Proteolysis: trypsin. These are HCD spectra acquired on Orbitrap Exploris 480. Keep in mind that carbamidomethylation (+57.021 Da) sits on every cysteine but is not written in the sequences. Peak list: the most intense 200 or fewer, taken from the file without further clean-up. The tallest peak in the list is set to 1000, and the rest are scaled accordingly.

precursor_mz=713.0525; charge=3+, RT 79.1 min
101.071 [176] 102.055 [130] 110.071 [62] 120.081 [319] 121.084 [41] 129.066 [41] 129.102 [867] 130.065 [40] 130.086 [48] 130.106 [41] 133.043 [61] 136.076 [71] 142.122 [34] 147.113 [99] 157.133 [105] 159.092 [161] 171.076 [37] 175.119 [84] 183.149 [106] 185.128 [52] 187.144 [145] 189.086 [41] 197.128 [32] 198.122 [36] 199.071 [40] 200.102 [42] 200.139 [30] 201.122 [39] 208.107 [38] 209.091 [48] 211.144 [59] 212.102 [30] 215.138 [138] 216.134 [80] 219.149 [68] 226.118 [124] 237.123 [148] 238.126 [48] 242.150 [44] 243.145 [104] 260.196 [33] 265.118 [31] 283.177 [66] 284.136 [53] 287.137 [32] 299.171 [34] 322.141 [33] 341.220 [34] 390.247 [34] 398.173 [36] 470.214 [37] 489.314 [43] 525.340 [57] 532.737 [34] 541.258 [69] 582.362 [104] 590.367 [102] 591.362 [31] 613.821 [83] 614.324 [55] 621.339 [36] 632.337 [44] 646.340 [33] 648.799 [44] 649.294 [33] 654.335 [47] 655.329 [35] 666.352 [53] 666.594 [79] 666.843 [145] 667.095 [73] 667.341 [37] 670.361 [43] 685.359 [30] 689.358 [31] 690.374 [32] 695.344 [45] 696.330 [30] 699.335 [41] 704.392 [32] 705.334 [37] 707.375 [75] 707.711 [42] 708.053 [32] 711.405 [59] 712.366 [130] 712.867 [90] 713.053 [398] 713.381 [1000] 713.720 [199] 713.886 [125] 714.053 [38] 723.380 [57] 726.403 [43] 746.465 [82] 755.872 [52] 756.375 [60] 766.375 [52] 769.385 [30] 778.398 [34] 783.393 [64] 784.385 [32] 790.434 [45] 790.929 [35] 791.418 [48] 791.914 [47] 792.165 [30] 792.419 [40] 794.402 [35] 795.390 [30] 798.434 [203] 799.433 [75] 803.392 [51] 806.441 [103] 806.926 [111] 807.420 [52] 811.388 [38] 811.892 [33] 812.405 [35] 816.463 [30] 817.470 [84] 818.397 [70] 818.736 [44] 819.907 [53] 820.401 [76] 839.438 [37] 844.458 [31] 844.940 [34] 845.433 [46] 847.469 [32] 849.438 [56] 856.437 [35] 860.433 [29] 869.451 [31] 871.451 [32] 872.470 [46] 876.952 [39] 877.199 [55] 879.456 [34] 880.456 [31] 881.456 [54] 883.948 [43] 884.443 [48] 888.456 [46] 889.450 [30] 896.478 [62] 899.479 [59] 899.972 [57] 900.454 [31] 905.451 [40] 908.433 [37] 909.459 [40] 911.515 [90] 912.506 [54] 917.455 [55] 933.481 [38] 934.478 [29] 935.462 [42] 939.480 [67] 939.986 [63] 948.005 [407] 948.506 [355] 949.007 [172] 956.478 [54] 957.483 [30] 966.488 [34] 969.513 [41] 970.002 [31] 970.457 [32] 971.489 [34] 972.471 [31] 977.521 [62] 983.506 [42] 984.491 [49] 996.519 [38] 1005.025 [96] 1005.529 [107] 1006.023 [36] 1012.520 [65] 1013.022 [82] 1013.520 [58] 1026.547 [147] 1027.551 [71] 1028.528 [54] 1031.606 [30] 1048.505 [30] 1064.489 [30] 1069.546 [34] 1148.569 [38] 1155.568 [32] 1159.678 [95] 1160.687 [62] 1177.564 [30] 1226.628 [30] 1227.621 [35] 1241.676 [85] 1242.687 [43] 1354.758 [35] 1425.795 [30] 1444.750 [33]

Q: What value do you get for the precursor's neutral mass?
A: Applying (m/z − 1.00728) × 3 yields 2136.136 Da.

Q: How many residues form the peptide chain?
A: Peptide length = 19 residues.

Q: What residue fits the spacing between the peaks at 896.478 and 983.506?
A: The step is 87.028; serine (S) has residue mass 87.032 and matches it.

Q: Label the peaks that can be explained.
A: 147.113 [y1 +K], 260.196 [y2 +I], 525.340 [y5 +PPA], 582.362 [y6 +G], 711.405 [y7 +E], 798.434 [y8 +S], 911.515 [y9 +I], 1026.547 [y10 +D], 1241.676 [y12 +SK], 621.339 [y12++], 1354.758 [y13 +I], 1425.795 [y14 +A], 806.441 [y15++ +W], 899.479 [y16++ +W], 948.005 [y17++ +P], 632.337 [y17+++], 1005.025 [y18++ +N], 243.145 [b2 +KN], 783.393 [b6], 896.478 [b7 +I], 983.506 [b8 +S], 1226.628 [b10 +KD], 613.821 [b10++], 670.361 [b11++ +I], 778.398 [b13++ +SE], 939.480 [b17++], 129.102 [y1-H2O], 130.086 [y1-NH3], 704.392 [y14-H2O++], 996.519 [y18-NH3++], 226.118 [b2-NH3], 879.456 [b7-NH3], 966.488 [b8-NH3], 707.375 [parent-NH3+++], 713.053 [parent+++], 541.258 [internal PWWA], 654.335 [internal PWWAI], 102.055 [Imm-E], 159.092 [Imm-W], 130.106 [y1-H2O iso1], 614.324 [b10++ iso1], 707.711 [parent-NH3+++ iso1], 713.381 [parent+++ iso1], 713.720 [parent+++ iso2], 714.053 [parent+++ iso3], 799.433 [y8 iso1], 880.456 [b7-NH3 iso1], 939.986 [b17++ iso1], 948.506 [y17++ iso1], 949.007 [y17++ iso2], 1005.529 [y18++ iso1], 1006.023 [y18++ iso2], 1027.551 [y10 iso1], 1242.687 [y12 iso1]

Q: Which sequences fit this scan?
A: KNPWWAISKDISEGPPAIK (prob. 99%)